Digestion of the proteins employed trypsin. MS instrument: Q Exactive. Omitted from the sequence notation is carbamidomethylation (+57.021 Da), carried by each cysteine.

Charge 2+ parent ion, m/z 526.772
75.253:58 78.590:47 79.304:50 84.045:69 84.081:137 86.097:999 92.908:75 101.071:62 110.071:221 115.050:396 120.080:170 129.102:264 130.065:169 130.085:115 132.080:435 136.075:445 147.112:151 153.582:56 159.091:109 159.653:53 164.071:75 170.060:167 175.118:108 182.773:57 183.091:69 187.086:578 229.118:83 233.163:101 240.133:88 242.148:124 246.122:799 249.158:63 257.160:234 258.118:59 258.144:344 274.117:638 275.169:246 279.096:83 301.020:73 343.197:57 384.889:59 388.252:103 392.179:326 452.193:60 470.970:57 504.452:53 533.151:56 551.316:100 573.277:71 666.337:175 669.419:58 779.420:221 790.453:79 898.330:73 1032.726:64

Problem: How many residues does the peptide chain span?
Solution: Peptide length = 8 residues.

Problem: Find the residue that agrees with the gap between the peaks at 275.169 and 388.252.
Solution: The peaks are 113.083 apart, matching leucine or isoleucine (L/I) with residue mass 113.084.

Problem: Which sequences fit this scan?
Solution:
- SWIDYIQK (prob. 0.99)

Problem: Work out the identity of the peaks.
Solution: 84.045 is imm Q-NH3 | 84.081 is imm K-NH3 | 86.097 is imm L/I | 101.071 is imm Q | 129.102 is y1-H2O | 130.085 is y1-NH3 | 136.075 is imm Y | 147.112 is y1 | 159.091 is imm W | 229.118 is int ID | 242.148 is int IQ | 246.122 is a2 | 257.160 is y2-H2O | 258.144 is y2-NH3 | 274.117 is b2 | 275.169 is y2 | 279.096 is int DY | 388.252 is y3 | 392.179 is int IDY | 551.316 is y4 | 666.337 is y5 | 779.420 is y6

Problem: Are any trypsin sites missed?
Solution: Missed sites: 0.

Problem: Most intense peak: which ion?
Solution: Identity of m/z 86.097: imm L/I - the immonium ion of leucine or isoleucine.

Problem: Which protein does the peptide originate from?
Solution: Putative quinol-cytochrome c reductase, cytochrome b subunit (NITMOv2_1280, A0A0K2G9T1), residues 24 to 31.